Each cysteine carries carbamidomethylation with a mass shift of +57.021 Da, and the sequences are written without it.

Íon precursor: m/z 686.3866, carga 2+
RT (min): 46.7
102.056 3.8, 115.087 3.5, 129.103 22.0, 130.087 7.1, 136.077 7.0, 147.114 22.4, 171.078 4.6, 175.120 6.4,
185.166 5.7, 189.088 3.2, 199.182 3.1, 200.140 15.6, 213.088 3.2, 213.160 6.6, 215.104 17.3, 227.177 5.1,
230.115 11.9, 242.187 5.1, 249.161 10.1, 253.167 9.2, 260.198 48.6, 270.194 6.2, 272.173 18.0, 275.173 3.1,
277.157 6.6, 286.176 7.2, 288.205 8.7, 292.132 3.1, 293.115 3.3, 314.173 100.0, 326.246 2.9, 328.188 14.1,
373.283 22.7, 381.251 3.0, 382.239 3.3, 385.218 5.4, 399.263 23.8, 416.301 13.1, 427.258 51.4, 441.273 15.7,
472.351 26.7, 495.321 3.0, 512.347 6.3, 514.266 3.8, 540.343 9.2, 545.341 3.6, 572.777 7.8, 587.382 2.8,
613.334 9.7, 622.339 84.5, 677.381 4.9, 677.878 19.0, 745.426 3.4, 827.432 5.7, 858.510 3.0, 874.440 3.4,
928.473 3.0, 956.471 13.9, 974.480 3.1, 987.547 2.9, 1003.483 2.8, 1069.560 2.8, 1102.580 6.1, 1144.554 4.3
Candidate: IRDELAEELRK
ID confidence: 99%
Lower-ranked matches: none close
Precursor mass error: +5.0 ppm
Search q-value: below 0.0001
Protein: Dihydroorotate dehydrogenase (quinone), mitochondrial (URA9, Q874I4)
Position in protein: 420-430
Organism: Candida albicans
Observed mass: 1370.759 Da
Order not fixed by the main ion series: I1-R2, A6-E7
Ions assigned:
- y1, 147.114
- y3, 416.301
- y4, 545.341
- y6, 745.426
- y7, 858.510
- y8, 987.547
- y9, 1102.580
- b2, 270.194
- b3, 385.218
- b4, 514.266
- b7, 827.432
- b8, 956.471
- b9, 1069.560
- b10++, 613.334
- y1-H2O, 129.103
- y1-NH3, 130.087
- b2-NH3, 253.167
- a8, 928.473
- prec-H2O++, 677.381
- prec-NH3++, 677.878
- int ELA, 314.173
- E immonium, 102.056

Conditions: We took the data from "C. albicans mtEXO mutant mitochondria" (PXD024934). The sample comes from Candida albicans. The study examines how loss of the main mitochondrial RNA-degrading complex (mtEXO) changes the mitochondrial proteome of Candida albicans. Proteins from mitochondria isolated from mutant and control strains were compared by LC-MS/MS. Sample details: material: isolated mitochondria; extract: FASP trypsin digest. Digestion of the proteins employed trypsin. MS instrument: LTQ Orbitrap Elite | fragmentation: HCD.